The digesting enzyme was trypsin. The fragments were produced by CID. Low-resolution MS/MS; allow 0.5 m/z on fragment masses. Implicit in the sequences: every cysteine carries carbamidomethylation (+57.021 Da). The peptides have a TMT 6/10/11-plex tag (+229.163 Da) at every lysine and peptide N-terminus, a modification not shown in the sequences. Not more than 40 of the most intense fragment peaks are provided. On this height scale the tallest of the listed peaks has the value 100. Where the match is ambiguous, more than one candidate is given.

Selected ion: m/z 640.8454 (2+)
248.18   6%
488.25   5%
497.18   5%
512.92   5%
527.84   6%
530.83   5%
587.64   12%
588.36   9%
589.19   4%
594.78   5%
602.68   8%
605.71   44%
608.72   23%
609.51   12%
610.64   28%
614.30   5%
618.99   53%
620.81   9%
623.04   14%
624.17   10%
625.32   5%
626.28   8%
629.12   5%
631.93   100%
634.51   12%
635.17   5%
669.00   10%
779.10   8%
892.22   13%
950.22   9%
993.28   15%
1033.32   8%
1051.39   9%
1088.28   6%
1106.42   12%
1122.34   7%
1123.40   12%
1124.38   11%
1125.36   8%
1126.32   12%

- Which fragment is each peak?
  631.93 prec-H2O++ | 993.28 b7 | 892.22 b6 | 1106.42 b8 | 950.22 y8 | 779.10 b5 | 1088.28 b8-H2O

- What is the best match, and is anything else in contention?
  1) TCNSSLTLR - 99%